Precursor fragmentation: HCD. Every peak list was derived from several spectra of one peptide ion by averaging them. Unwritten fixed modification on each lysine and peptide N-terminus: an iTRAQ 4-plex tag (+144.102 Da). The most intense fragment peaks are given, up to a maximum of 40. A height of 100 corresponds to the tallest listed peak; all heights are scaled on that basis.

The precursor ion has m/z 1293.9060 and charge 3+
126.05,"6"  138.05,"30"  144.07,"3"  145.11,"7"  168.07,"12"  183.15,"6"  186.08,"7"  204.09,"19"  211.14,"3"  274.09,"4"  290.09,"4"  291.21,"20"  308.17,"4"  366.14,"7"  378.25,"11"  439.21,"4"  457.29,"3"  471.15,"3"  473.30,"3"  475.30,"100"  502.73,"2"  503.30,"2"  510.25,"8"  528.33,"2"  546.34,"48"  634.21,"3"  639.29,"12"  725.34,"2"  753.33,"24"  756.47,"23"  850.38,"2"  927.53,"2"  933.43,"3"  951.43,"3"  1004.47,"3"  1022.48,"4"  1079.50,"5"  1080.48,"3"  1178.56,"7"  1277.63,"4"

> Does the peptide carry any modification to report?
Yes, the peptide carries phosphorylation on S23.

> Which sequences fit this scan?
YMAENPTAGVVQEEEEDNLEYDS[+79.9663]DGNPIAPSK [very likely]; or YMAENPTAGVVQEEEEDNLEY[+79.9663]DSDGNPIAPSK [long shot]
The doubt is over which residue is modified.

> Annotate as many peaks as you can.
145.11 is intact tag; 183.15 is internal PI-CO; 211.14 is internal PI; 291.21 is y1; 308.17 is b1; 378.25 is y2; 439.21 is b2; 457.29 is y3-H2O; 475.30 is y3; 510.25 is b3; 528.33 is y4-H2O; 546.34 is y4; 639.29 is b4; 725.34 is a5; 753.33 is b5; 756.47 is y6; 850.38 is b6; 927.53 is y8; 933.43 is b7-H2O; 951.43 is b7; 1004.47 is b8-H2O; 1022.48 is b8; 1079.50 is b9; 1080.48 is b9 isotope; 1178.56 is b10; 1277.63 is b11

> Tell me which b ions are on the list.
b1, b2, b3, b4, b5, b6, b7, b8, b9, b10 and b11.

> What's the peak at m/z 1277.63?
That's b11 at m/z 1277.63, in other words the first 11 residues (YMAENPTAGVV), charge 1+.